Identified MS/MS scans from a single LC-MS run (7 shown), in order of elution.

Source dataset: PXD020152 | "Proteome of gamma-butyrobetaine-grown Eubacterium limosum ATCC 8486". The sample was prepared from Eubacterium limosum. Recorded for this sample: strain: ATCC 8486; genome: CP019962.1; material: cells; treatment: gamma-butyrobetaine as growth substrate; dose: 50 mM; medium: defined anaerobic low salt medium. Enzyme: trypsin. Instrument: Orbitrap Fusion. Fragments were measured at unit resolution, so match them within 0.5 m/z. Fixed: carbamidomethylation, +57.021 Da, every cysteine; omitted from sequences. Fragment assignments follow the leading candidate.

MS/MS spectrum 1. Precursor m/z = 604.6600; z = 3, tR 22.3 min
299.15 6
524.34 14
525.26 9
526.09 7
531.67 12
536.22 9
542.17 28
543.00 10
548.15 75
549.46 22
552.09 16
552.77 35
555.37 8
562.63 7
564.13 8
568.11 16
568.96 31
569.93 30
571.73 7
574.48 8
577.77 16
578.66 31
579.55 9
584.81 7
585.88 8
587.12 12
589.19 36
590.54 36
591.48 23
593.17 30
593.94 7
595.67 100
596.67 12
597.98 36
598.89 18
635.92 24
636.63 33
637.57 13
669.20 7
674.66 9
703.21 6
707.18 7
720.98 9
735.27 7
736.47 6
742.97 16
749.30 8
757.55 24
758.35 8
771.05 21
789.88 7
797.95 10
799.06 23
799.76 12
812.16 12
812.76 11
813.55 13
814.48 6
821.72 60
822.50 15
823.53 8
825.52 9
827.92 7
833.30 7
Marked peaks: 299.15 is b3, 524.34 is b5-H2O, 536.22 is y9²⁺, 542.17 is b5, 543.00 is b5 M+1, 548.15 is y14³⁺, 635.92 is y11²⁺, 757.55 is y13²⁺, 797.95 is b14²⁺, 821.72 is y14²⁺
Likeliest peptide: AVQNEAKEQQNQLLAK
Match confidence: 99%
Runners-up: n/a

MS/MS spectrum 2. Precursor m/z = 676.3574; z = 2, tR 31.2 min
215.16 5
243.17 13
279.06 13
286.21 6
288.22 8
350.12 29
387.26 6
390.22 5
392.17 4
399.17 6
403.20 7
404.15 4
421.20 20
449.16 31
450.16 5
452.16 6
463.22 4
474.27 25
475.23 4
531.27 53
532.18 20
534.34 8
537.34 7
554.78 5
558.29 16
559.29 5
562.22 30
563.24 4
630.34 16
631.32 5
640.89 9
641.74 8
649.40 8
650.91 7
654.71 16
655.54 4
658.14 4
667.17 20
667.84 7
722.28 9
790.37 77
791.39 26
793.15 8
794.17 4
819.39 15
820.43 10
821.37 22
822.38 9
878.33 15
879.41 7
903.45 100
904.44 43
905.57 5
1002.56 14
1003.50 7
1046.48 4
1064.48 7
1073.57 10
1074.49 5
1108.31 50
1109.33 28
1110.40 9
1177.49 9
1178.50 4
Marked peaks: 279.06 is b2, 288.22 is y2, 350.12 is b3, 387.26 is y3, 421.20 is a4, 449.16 is b4, 450.16 is b4 M+1, 452.16 is y8²⁺, 474.27 is y4, 475.23 is y4 M+1, 531.27 is y5, 532.18 is y5 M+1, 534.34 is a5, 537.34 is y10²⁺, 562.22 is b5, 563.24 is b5 M+1, 630.34 is y6, 631.32 is y6 M+1, 667.17 is precursor-H2O²⁺, 722.28 is b6, 790.37 is y7, 791.39 is y7 M+1, 821.37 is b7, 822.38 is b7 M+1, 878.33 is b8, 879.41 is b8 M+1, 903.45 is y8, 904.44 is y8 M+1, 1002.56 is y9, 1003.50 is y9 M+1, 1046.48 is b10-H2O, 1064.48 is b10, 1073.57 is y10, 1074.49 is y10 M+1, 1177.49 is b11, 1178.50 is b11 M+1
Likeliest peptide: YDAVICVGSVIR
Match confidence: 99%
Runners-up: n/a

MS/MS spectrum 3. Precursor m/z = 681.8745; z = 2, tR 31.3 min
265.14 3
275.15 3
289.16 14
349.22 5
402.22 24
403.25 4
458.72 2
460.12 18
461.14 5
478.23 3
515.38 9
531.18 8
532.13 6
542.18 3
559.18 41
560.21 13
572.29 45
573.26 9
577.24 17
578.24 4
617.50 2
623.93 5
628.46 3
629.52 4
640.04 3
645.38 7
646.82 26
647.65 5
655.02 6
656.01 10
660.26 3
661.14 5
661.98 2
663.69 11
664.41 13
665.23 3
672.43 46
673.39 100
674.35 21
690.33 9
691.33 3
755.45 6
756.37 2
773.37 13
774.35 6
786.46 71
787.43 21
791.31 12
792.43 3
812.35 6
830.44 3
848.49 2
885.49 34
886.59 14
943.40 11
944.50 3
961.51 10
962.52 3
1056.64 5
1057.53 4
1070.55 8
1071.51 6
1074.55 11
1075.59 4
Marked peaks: 265.14 is a2, 275.15 is b2-H2O, 289.16 is y2, 402.22 is y3, 403.25 is y3 M+1, 460.12 is b4-H2O, 478.23 is b4, 515.38 is y4, 559.18 is b5-H2O, 572.29 is y5, 573.26 is y5 M+1, 577.24 is b5, 578.24 is b5 M+1, 617.50 is y11²⁺, 673.39 is y6, 674.35 is y6 M+1, 690.33 is b6, 691.33 is b6 M+1, 773.37 is b7-H2O, 786.46 is y7, 787.43 is y7 M+1, 791.31 is b7, 792.43 is b7 M+1, 830.44 is b8-H2O, 848.49 is b8, 885.49 is y8, 886.59 is y8 M+1, 943.40 is b9-H2O, 961.51 is b9, 962.52 is b9 M+1, 1056.64 is b10-H2O, 1070.55 is y10, 1071.51 is y10 M+1, 1074.55 is b10, 1075.59 is b10 M+1
Likeliest peptide: EYGQVITGLINR
Match confidence: 99%
Runners-up: n/a

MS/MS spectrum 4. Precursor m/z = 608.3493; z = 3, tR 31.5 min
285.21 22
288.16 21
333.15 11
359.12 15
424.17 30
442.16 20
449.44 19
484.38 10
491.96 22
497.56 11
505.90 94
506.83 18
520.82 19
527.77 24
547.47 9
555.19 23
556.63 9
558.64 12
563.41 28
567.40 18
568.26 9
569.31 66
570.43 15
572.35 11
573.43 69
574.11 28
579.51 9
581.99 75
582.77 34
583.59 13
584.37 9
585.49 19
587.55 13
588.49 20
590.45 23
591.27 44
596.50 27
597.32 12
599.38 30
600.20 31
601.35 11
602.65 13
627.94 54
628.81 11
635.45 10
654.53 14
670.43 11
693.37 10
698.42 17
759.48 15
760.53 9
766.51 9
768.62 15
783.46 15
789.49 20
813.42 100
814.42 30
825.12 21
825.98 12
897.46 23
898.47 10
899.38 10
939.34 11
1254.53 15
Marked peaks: 285.21 is y5²⁺, 288.16 is y2, 359.12 is y3, 449.44 is b8²⁺, 484.38 is b4, 505.90 is b9²⁺, 520.82 is y9²⁺, 563.41 is b10²⁺, 569.31 is y5, 570.43 is y5 M+1, 585.49 is y10²⁺, 602.65 is precursor-H2O³⁺, 627.94 is b11²⁺, 670.43 is y12²⁺, 698.42 is y6, 759.48 is b14-H2O²⁺, 768.62 is b14²⁺, 783.46 is b7, 813.42 is y7, 814.42 is y7 M+1, 825.12 is b15²⁺, 897.46 is b8, 898.47 is b8 M+1, 1254.53 is b11
Likeliest peptide: KLIEAVENIDEPLAIR
Match confidence: 99%
Runners-up: n/a

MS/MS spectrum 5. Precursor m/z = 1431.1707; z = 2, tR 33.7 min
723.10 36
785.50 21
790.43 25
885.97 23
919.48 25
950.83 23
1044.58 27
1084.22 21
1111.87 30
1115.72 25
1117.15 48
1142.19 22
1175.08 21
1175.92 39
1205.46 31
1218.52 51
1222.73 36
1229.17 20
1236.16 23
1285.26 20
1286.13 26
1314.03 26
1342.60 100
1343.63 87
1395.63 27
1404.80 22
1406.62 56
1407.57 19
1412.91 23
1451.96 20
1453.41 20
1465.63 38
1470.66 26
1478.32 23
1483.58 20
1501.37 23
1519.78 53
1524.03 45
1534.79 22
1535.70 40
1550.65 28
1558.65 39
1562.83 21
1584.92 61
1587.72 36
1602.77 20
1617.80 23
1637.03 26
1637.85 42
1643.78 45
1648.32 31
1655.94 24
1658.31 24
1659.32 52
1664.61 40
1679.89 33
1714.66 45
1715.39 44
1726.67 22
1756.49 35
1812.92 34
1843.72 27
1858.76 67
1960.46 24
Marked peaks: 790.43 is y6, 919.48 is y7, 1218.52 is b13, 1342.60 is y12, 1343.63 is y12 M+1, 1519.78 is b16, 1643.78 is y15, 1714.66 is y16, 1726.67 is b19-H2O, 1843.72 is b20, 1858.76 is y18
Likeliest peptide: LANNAGVVYTGSAGDEPGAVVEMYDYAK
Match confidence: 90%
Runners-up: n/a

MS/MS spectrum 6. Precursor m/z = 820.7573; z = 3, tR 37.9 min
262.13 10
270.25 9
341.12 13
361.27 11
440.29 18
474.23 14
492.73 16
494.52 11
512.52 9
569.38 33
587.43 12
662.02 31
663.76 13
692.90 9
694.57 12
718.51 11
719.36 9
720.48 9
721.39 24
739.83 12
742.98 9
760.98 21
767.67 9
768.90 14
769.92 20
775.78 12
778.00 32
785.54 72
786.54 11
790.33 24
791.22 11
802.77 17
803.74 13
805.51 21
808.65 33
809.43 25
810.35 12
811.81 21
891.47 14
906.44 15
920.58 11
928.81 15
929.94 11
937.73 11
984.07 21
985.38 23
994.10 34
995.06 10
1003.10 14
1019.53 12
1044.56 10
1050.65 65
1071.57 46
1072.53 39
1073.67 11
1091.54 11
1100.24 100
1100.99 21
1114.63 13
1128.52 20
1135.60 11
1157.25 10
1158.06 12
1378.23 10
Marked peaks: 262.13 is y2, 270.25 is b2, 361.27 is y3, 474.23 is y4, 492.73 is b8²⁺, 569.38 is y5-H2O, 587.43 is y5, 663.76 is b11²⁺, 718.51 is y6, 721.39 is b12²⁺, 768.90 is b13-H2O²⁺, 778.00 is b13²⁺, 906.44 is y8, 937.73 is b16²⁺, 994.10 is b17²⁺, 1019.53 is y9, 1050.65 is b18²⁺, 1100.24 is b19²⁺, 1158.06 is b20²⁺
Likeliest peptide: LRIDDEELVDQDLSTMLLVDK
Match confidence: 99%
Runners-up: n/a

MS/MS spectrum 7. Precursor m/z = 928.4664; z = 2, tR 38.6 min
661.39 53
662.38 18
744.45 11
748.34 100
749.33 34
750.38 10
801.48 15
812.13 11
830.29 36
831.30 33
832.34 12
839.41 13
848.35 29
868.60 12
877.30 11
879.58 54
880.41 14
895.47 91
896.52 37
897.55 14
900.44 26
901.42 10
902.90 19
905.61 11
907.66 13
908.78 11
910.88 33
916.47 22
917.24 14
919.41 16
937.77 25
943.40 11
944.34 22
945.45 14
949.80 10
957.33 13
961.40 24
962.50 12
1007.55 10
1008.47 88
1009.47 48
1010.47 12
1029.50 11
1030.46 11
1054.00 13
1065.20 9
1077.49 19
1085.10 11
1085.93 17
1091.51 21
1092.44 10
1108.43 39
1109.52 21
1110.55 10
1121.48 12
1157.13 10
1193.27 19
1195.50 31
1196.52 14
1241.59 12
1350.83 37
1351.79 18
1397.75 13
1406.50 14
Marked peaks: 661.39 is y5, 662.38 is y5 M+1, 748.34 is y6, 749.33 is y6 M+1, 830.29 is b7-H2O, 848.35 is b7, 895.47 is y7, 896.52 is y7 M+1, 919.41 is precursor-H2O²⁺, 943.40 is b8-H2O, 944.34 is b8-NH3, 945.45 is b8-NH3 M+1, 961.40 is b8, 962.50 is b8 M+1, 1008.47 is y8, 1009.47 is y8 M+1, 1108.43 is b9, 1109.52 is b9 M+1, 1121.48 is y9, 1195.50 is b10, 1196.52 is b10 M+1, 1350.83 is y11, 1351.79 is y11 M+1
Likeliest peptide: EYNVDNIIFSPEFLR
Match confidence: 90%
Runners-up: n/a